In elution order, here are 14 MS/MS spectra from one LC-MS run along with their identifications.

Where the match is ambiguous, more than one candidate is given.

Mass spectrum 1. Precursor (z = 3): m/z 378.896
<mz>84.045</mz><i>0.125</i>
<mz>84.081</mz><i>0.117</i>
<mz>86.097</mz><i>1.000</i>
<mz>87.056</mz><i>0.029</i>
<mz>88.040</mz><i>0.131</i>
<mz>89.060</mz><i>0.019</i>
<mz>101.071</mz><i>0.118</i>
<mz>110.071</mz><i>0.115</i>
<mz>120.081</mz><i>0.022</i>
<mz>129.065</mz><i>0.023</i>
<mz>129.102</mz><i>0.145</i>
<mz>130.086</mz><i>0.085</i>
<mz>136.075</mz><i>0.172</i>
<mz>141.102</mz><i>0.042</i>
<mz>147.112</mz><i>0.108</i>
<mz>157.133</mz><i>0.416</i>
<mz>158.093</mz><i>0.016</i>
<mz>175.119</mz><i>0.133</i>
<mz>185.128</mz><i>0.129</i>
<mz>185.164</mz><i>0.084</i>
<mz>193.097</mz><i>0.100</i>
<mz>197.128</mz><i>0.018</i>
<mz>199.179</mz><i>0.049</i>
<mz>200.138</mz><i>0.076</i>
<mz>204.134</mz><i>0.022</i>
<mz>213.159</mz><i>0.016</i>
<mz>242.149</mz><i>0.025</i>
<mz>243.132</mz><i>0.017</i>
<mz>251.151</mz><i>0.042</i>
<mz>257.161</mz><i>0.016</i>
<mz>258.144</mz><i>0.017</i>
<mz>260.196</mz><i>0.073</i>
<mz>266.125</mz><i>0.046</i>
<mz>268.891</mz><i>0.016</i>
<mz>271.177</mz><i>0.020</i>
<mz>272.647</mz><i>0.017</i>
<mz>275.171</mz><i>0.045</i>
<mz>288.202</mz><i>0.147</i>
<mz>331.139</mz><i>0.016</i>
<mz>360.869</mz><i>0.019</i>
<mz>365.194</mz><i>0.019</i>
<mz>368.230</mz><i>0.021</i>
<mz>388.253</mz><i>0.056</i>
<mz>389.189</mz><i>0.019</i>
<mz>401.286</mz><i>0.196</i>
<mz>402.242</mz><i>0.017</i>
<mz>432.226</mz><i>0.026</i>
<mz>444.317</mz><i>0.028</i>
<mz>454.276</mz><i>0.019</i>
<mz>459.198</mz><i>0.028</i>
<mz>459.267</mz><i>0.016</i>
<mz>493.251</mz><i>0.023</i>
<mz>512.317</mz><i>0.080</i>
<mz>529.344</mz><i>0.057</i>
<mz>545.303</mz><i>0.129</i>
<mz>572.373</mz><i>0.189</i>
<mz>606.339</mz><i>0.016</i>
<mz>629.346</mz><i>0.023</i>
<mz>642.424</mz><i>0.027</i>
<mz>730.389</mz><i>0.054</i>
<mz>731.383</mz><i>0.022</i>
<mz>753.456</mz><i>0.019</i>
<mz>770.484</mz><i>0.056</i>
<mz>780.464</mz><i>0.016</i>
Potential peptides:
#1 NIHQLQIIR	near certain, 99%
Annotated peaks: y1+ (175.12), y2+ (288.20), y3+ (401.29), y4+ (529.34), y5+ (642.42), y6+ (770.48), y7++ (454.28), b3+ (365.19), b4+ (493.25), b5+ (606.34), y1-NH3+ (158.09), y2-NH3+ (271.18), y4-NH3+ (512.32), y6-NH3+ (753.46), a1+ (87.06), a2+ (200.14), internal QL (242.15), internal IH (251.15), internal HQ (266.13), immonium Q-NH3 (84.05), immonium L/I (86.10), immonium Q (101.07), immonium H (110.07)

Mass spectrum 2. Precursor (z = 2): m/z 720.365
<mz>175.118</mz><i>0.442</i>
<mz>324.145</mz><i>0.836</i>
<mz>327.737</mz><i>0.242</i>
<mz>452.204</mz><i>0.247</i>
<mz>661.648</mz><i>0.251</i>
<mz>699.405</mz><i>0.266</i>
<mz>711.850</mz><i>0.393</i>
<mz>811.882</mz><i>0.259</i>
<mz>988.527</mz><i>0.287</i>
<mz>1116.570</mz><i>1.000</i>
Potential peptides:
#1 WHQQQMELALR	very likely, 90%
Annotated peaks: y1+ (175.12), y8+ (988.53), y9+ (1116.57), b2+ (324.15), b3+ (452.20), precursor-NH3++ (711.85)

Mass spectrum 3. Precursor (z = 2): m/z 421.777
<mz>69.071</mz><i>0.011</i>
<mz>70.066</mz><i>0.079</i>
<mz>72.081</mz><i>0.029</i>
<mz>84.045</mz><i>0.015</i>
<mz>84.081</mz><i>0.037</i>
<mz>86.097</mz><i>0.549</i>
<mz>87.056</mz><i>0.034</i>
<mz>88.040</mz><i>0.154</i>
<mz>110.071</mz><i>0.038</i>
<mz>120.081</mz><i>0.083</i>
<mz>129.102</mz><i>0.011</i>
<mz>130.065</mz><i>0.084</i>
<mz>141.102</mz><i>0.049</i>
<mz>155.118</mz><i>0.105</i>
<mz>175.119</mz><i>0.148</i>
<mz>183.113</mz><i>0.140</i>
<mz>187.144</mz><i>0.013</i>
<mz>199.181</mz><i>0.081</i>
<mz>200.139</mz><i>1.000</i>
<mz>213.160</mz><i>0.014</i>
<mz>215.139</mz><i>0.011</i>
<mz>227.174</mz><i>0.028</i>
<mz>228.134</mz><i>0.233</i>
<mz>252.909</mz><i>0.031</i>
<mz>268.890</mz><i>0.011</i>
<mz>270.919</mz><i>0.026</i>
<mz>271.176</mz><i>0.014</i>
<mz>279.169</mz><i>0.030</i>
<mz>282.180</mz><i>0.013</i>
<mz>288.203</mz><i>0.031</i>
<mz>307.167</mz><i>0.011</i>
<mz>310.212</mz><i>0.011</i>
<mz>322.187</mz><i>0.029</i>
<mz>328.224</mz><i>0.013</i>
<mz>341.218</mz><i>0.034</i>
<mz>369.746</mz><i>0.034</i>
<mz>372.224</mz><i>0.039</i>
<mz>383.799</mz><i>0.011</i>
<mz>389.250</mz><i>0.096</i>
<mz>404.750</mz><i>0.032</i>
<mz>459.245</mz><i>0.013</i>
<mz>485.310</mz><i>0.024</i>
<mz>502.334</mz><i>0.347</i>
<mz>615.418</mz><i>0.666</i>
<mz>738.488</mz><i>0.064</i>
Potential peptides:
#1 NIILTLR	very likely, 95%
Annotated peaks: y1+ (175.12), y2+ (288.20), y3+ (389.25), y4+ (502.33), y5+ (615.42), b2+ (228.13), b3+ (341.22), y2-NH3+ (271.18), y3-NH3+ (372.22), y4-NH3+ (485.31), a1+ (87.06), a2+ (200.14), internal LT-CO (187.14), internal II-CO (199.18), internal LT (215.14), internal II (227.17), internal ILT-H2O (310.21), internal ILT (328.22), immonium L/I (86.10)

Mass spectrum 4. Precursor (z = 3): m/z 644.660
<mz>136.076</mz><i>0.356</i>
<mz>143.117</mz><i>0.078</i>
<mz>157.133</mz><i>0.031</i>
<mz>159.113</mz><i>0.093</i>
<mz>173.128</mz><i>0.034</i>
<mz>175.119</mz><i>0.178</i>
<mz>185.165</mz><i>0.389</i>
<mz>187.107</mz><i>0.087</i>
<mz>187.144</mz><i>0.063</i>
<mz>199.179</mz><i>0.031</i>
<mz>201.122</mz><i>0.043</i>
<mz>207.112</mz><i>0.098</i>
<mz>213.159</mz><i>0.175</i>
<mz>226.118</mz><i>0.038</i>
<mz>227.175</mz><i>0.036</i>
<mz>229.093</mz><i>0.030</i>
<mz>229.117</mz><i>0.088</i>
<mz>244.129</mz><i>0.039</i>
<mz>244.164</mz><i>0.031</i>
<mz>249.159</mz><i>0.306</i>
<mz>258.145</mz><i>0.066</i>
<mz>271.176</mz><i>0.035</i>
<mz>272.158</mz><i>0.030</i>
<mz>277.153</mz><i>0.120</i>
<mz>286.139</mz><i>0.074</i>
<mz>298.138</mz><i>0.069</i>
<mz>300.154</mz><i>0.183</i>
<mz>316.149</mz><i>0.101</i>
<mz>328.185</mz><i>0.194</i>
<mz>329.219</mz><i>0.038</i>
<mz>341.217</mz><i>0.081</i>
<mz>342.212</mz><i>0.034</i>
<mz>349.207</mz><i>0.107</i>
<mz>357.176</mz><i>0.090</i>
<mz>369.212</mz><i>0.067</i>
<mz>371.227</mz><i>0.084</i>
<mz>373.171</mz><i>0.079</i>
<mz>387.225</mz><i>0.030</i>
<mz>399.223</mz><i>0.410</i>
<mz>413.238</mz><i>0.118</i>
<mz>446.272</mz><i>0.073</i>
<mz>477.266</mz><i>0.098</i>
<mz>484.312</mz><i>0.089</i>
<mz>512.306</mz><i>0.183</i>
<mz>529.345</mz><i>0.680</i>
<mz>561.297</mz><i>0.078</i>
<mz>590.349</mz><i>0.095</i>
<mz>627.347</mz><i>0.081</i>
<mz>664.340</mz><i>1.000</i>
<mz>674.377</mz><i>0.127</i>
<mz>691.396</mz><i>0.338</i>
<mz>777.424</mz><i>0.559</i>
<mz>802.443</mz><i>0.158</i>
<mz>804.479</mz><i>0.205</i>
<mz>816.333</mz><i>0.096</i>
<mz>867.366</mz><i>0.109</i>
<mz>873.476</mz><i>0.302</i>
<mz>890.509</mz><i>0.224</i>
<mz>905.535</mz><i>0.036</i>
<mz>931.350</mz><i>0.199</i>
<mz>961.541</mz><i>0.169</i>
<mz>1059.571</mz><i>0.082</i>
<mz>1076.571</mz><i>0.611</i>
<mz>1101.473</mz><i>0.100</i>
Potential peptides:
#1 LYSFNSSNNTLTIQTTK	very likely, 90%
Annotated peaks: y3+ (349.21), y4+ (477.27), y5+ (590.35), y6+ (691.40), y7+ (804.48), y8+ (905.54), b2+ (277.15), y6-NH3+ (674.38), a2+ (249.16), immonium Y (136.08)

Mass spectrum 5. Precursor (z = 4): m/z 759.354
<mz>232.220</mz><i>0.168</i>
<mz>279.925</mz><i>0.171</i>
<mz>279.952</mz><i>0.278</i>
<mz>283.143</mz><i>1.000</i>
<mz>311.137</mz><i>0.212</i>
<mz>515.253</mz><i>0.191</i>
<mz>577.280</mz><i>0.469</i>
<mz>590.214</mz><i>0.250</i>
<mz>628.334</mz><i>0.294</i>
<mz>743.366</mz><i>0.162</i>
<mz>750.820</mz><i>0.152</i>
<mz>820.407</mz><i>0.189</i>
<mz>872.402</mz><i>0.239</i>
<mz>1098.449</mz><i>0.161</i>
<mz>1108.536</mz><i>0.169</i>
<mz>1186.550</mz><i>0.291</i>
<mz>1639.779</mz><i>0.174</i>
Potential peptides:
#1 FYENQHPFQGFPGWLGEKEDLPNER	very likely, 90%
Annotated peaks: y4+ (515.25), y5+ (628.33), y6+ (743.37), y7+ (872.40), y10+ (1186.55), y14+ (1639.78), y14++ (820.41), y19++ (1108.54), b2+ (311.14), a2+ (283.14)

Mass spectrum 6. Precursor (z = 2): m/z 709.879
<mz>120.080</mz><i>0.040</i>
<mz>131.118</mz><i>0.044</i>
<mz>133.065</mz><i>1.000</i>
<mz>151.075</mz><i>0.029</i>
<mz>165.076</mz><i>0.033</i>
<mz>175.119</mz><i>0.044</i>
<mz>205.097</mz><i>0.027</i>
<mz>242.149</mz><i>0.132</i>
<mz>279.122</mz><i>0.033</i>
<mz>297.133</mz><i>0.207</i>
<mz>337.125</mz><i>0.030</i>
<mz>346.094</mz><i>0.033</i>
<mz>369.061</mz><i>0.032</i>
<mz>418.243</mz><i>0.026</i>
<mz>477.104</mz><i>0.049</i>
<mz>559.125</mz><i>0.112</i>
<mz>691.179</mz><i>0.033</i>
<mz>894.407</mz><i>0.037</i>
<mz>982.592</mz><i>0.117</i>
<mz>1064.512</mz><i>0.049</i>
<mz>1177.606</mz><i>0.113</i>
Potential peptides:
#1 LQLGLSMMELQR	very likely, 90%
Annotated peaks: y1+ (175.12), y7+ (894.41), y9+ (1064.51), y10+ (1177.61), b2+ (242.15)

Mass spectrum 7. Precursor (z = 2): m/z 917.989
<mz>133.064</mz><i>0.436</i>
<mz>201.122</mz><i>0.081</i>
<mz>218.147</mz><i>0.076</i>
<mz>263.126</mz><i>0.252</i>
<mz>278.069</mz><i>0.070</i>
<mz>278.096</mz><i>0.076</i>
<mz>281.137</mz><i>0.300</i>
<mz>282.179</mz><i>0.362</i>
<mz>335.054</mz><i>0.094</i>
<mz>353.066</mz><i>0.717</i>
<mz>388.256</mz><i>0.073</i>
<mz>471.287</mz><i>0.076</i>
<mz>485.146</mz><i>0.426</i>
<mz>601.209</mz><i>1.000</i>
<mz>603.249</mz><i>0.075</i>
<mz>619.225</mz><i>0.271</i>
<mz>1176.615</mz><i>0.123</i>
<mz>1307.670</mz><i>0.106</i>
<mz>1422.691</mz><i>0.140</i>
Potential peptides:
#1 LSVIDMTDTLQMVAVAK	very likely, 90%
Annotated peaks: y2+ (218.15), y4+ (388.26), y11+ (1176.62), y12+ (1307.67), y13+ (1422.69), b2+ (201.12), b3-H2O+ (282.18)

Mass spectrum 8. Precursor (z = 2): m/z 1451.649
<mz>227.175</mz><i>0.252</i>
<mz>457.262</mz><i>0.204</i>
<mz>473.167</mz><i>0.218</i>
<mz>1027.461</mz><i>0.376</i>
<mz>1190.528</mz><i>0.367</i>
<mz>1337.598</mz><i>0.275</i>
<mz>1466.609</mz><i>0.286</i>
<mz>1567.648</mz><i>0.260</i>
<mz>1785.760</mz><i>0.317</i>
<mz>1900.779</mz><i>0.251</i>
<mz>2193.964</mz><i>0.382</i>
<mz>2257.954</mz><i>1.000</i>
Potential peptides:
#1 LIETSTPMEDFATEFYNNYSM[+15.9949]QVR	very likely, 90%
Annotated peaks: y8+ (1027.46), y9+ (1190.53), y10+ (1337.60), y11+ (1466.61), y14+ (1785.76), y15+ (1900.78), y18+ (2257.95), b2+ (227.18), b4+ (457.26), y18-CH4SO+ (2193.96), internal PMED (473.17)

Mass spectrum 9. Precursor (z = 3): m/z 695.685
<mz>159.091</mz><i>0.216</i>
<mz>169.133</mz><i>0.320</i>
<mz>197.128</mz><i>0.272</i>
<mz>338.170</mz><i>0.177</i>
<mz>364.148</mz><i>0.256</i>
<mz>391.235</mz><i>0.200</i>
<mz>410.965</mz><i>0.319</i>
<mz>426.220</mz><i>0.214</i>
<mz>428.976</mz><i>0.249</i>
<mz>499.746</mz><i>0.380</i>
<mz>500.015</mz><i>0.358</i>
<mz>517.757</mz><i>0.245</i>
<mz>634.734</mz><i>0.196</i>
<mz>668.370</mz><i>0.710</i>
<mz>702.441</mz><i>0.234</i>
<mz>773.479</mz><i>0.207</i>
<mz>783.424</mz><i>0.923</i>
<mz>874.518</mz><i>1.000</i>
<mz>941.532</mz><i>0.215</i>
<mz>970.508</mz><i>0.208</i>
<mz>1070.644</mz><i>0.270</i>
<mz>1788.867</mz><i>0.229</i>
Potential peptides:
#1 TDFYMEEVPVTAIEVITK	very likely, 90%
Annotated peaks: y6+ (702.44), y7+ (773.48), y8+ (874.52), y10+ (1070.64), b3+ (364.15)

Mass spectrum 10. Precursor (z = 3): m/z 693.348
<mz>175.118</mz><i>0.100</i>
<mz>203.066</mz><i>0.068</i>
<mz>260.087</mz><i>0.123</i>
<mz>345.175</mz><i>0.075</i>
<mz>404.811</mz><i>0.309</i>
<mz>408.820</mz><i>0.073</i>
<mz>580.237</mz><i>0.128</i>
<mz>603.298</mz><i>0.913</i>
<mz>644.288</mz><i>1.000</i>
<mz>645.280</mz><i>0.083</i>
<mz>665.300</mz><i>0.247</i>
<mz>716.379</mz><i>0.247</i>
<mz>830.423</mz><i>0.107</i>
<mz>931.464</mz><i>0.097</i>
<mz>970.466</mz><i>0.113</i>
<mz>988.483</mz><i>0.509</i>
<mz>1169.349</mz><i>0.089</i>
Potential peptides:
#1 SDGLSALAEFVGTNIGANWR	very likely, 90%
Annotated peaks: y1+ (175.12), y5+ (603.30), y6+ (716.38), y7+ (830.42), y8+ (931.46), y9+ (988.48), b2+ (203.07), b3+ (260.09)

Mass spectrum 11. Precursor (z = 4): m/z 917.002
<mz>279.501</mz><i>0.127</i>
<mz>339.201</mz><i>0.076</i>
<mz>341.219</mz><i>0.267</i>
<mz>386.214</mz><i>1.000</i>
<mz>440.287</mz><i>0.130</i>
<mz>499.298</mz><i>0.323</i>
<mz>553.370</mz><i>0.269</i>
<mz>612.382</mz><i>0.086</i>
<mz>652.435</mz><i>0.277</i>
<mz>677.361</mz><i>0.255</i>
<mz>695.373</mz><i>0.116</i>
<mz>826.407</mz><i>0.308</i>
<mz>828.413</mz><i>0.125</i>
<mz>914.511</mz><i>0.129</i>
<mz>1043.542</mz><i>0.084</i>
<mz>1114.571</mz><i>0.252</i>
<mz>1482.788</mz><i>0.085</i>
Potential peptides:
#1 LQVVLVPPSLQATMPIQFGYGPTIAESSQLLPNR	very likely, 90%
Annotated peaks: y3+ (386.21), y4+ (499.30), y5+ (612.38), y8+ (914.51), y9+ (1043.54), y10+ (1114.57), y14+ (1482.79), b3+ (341.22), b4+ (440.29), b5+ (553.37), b6+ (652.44), internal PIQ (339.20)

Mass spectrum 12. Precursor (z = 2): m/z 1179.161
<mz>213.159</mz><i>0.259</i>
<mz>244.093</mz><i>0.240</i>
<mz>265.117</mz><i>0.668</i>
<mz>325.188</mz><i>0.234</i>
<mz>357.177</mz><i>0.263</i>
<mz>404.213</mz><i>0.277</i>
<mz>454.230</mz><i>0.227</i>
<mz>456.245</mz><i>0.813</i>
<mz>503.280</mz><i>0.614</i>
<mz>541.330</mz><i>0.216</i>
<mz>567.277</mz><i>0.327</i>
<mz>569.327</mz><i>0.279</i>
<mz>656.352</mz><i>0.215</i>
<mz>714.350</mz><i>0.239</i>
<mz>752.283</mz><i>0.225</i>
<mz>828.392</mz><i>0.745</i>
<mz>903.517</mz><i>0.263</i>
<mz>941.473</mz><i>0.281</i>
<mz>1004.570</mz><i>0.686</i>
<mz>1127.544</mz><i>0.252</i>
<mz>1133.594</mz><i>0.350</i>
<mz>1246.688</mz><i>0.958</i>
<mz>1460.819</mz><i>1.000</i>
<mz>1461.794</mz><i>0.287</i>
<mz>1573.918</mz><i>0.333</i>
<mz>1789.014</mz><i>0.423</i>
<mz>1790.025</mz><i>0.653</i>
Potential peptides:
#1 IVQDISQLTLLETSSLINELK	near certain, 99%
Annotated peaks: y4+ (503.28), y8+ (903.52), y9+ (1004.57), y10+ (1133.59), y11+ (1246.69), y13+ (1460.82), y14+ (1573.92), y16+ (1789.01), b2+ (213.16), b4+ (456.25), b5+ (569.33), b6+ (656.35), a5+ (541.33), internal QD (244.09), internal QDI (357.18), y16+ iso1 (1790.03)

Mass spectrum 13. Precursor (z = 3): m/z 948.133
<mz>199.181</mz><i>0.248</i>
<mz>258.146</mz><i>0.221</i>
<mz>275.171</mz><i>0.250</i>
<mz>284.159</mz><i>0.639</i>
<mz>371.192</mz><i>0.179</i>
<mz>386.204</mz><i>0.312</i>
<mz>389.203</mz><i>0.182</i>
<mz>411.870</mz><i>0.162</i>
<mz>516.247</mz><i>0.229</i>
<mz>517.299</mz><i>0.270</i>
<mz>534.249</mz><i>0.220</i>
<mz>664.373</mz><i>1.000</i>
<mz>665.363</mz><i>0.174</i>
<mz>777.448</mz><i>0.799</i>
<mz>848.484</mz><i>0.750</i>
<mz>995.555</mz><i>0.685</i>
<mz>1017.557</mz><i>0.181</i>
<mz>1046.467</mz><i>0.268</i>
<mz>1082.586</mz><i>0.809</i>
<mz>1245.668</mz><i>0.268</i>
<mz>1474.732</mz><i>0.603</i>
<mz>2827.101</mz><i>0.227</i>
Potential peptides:
#1 STLSYPDLNTYLNDYSFALFLEQK	very likely, 90%
Annotated peaks: y2+ (275.17), y4+ (517.30), y5+ (664.37), y6+ (777.45), y7+ (848.48), y8+ (995.56), y9+ (1082.59), y10+ (1245.67), y12+ (1474.73), b4+ (389.20), y2-NH3+ (258.15), y3-H2O+ (386.20), b3-H2O+ (284.16), b4-H2O+ (371.19), b5-H2O+ (534.25)

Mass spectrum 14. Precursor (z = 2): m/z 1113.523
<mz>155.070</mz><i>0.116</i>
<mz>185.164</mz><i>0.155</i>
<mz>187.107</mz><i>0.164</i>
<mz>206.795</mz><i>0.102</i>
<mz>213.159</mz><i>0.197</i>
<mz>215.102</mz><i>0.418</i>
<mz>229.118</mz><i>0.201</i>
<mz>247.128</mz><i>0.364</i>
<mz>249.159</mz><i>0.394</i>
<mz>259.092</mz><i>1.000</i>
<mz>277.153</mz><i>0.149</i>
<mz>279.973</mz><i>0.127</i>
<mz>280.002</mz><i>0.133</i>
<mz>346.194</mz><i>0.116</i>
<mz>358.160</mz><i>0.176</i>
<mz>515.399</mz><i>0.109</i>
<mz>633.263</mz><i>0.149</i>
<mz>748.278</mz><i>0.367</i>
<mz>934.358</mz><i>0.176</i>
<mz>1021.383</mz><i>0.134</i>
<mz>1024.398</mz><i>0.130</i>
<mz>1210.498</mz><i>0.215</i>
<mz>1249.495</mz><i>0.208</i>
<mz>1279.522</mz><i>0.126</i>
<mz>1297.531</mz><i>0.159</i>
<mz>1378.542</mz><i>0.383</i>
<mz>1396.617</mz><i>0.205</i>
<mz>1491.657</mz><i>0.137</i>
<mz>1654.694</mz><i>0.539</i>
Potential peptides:
#1 YLPDGSFEDWSVEELIVDL	very likely, 90%
Annotated peaks: y2+ (247.13), y3+ (346.19), b2+ (277.15), b10+ (1210.50), b11+ (1297.53), b12+ (1396.62), b14+ (1654.69), y2-H2O+ (229.12), b11-H2O+ (1279.52), a2+ (249.16), internal VEE (358.16)

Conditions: The sample comes from Saccharomyces cerevisiae. The study tests whether N-terminal acetyltransferases NatA, NatB and NatC bind translating ribosomes that make specific sets of proteins, especially mitochondrial precursors for NatC. Protein A-tagged catalytic subunits (Ard1p, Nat3p, Mak3p) were immunoprecipitated by selective translating ribosome affinity purification, with an untagged strain as control. Co-purified proteins were identified by label-free LC-MS/MS in two independent experiments. IgG affinity purification of protein A-tagged NAT subunits with ribosomes; overnight trypsin digestion; nanoLC C18 50 cm column, 98 min gradient; Q Exactive Plus, positive mode, Top20 data-dependent HCD. Enzymatic digestion was performed using trypsin. Which fragmentation method? HCD.